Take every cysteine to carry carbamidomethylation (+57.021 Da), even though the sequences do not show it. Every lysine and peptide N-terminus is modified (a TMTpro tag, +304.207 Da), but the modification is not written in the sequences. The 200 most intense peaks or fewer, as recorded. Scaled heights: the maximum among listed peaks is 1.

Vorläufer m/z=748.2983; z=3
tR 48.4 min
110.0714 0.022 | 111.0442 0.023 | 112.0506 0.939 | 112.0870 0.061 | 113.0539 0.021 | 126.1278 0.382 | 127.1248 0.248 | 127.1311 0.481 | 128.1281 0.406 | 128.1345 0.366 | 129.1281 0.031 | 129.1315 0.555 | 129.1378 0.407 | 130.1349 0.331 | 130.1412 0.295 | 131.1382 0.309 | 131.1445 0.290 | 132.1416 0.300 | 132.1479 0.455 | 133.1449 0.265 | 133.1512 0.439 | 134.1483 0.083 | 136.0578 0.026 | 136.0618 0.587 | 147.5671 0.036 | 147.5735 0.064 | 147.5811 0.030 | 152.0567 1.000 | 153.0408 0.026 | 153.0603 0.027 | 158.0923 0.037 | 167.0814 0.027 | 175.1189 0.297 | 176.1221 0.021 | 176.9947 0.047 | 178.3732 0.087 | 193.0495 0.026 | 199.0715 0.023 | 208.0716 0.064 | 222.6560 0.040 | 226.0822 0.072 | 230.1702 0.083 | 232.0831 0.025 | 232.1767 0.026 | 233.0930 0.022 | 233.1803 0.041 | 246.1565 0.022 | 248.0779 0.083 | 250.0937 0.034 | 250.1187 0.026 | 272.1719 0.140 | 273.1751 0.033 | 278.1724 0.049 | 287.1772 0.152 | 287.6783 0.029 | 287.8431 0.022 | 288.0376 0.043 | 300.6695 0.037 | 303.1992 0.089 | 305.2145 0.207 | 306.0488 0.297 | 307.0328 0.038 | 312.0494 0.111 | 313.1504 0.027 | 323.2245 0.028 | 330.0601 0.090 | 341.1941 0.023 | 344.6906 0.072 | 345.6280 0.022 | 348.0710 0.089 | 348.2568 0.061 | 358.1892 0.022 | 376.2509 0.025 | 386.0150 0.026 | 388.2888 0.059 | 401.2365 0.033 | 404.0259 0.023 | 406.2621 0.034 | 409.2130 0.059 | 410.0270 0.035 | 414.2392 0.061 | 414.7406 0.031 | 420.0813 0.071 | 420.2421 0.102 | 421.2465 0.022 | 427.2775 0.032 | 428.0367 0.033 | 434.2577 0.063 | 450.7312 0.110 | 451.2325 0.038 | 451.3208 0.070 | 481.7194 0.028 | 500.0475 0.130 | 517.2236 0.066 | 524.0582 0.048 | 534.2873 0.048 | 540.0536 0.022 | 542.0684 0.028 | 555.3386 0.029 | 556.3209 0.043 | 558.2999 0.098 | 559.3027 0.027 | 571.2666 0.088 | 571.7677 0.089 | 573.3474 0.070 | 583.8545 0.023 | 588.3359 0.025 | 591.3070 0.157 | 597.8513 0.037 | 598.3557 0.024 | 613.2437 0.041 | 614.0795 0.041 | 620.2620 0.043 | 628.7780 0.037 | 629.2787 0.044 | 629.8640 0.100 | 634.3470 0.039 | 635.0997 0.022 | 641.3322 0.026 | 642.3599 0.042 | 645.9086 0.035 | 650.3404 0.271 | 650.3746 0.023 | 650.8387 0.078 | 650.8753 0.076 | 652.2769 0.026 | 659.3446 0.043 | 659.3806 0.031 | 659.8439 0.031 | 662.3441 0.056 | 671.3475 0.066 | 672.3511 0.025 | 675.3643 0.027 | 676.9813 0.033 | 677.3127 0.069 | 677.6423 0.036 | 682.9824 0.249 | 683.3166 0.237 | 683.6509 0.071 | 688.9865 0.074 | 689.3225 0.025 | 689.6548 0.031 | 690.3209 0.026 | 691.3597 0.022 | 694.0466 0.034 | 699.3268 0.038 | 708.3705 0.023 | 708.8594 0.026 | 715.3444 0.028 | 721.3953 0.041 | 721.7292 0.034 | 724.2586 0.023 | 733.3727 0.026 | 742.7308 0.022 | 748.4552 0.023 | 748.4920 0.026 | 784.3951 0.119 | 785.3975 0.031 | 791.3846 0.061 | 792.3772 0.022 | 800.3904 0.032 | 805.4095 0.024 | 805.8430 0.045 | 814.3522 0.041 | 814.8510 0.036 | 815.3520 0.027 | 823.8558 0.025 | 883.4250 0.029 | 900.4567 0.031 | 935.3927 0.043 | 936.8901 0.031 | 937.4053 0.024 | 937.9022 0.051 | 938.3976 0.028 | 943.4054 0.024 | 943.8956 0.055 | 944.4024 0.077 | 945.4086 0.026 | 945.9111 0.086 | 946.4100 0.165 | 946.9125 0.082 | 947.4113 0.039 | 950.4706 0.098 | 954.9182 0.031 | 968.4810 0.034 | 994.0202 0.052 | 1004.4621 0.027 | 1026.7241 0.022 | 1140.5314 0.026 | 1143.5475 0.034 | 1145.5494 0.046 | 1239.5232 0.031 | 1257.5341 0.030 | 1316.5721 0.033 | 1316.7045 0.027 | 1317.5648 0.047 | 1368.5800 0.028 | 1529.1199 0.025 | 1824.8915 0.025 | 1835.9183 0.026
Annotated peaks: 175.1189 = y1 +R, 222.6560 = y3++ +LR, 573.3474 = y4 +E, 287.1772 = y4++, 344.6906 = y5++ +D, 409.2130 = y6++ +E, 420.2421 = b1 +D, 534.2873 = b2 +N, 591.3070 = b3 +G, 662.3441 = b4 +A, 791.3846 = b5 +E, 158.0923 = y1-NH3, 427.2775 = y3-NH3, 555.3386 = y4-H2O, 556.3209 = y4-NH3, 278.1724 = y4-H2O++, 671.3475 = y5-NH3, 800.3904 = y6-NH3, 900.4567 = y7-H3PO4, 450.7312 = y7-H3PO4++, 634.3470 = a4, 112.0870 = immonium R-NH3, 305.2145 = whole tag, 126.1278 = reporter ion, 127.1248 = reporter ion, 127.1311 = reporter ion, 128.1281 = reporter ion, 128.1345 = reporter ion, 129.1281 = reporter ion, 129.1315 = reporter ion, 129.1378 = reporter ion, 130.1349 = reporter ion, 130.1412 = reporter ion, 131.1382 = reporter ion, 131.1445 = reporter ion, 132.1416 = reporter ion, 132.1479 = reporter ion, 133.1449 = reporter ion, 133.1512 = reporter ion, 134.1483 = reporter ion, 176.1221 = y1 iso1, 287.6783 = y4++ iso1, 421.2465 = b1 iso1, 451.2325 = y7-H3PO4++ iso1, 672.3511 = y5-NH3 iso1
Best match: DNGAEDS[Phospho]GDT[Phospho]EDELRR [99%]
Precursor error: -0.8 ppm
Explained intensity: 43%
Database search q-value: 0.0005
Precursor neutral mass: 2241.873 Da

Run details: Organism: Mus musculus. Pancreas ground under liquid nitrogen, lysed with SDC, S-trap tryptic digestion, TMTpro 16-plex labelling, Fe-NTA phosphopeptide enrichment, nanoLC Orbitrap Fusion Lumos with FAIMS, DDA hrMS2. Experimental condition: material: pancreas tissue; extract: phosphopeptide enrichment (Fe-NTA). Protease for the digest: trypsin. Data were collected with HCD fragmentation on Orbitrap Fusion Lumos.